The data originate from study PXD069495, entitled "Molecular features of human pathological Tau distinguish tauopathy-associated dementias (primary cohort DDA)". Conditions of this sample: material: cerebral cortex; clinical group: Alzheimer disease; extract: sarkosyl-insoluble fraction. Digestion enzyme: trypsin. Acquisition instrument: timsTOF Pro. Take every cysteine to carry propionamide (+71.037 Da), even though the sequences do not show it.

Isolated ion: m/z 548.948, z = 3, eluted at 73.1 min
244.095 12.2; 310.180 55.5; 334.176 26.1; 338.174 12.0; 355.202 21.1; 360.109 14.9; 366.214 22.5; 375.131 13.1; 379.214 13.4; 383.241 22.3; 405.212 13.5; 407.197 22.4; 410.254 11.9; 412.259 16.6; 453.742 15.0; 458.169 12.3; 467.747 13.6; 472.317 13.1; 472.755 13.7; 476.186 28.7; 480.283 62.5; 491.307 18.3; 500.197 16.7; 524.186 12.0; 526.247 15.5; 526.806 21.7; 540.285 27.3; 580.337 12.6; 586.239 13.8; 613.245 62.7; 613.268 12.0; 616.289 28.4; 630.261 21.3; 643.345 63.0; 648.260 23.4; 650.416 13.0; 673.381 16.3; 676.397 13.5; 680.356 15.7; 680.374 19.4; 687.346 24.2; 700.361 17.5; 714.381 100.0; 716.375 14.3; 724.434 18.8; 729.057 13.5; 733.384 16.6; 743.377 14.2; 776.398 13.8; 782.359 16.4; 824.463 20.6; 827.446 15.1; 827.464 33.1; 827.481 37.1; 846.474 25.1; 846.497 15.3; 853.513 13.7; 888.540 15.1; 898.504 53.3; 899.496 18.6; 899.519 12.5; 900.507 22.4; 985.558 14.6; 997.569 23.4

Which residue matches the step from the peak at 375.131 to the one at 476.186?
The gap equals 101.055 and corresponds to threonine (T), which has a residue mass of 101.048.

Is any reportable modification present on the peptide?
None.

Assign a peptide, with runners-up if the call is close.
1. MNETTAVALAYGIYK | 0.99

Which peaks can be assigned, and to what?
310.180 y2+, 334.176 int YGI, 375.131 b3+, 405.212 int LAYG, 458.169 b4-H2O+, 476.186 b4+, 480.283 y4+, 630.261 b6-H2O+, 643.345 y5+, 648.260 b6+, 714.381 y6+, 827.464 y7+, 898.504 y8+, 997.569 y9+

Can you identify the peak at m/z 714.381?
The ion observed at m/z 714.381 is y6+. It represents the last 6 residues (AYGIYK), charge 1+.

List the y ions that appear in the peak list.
y2, y4, y5, y6, y7, y8 and y9.

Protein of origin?
Heat shock 70 kDa protein 4L (HSPA4L, O95757), residues 171 to 185 (not unique: other genes encoding it, 1).

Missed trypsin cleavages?
Count: 0.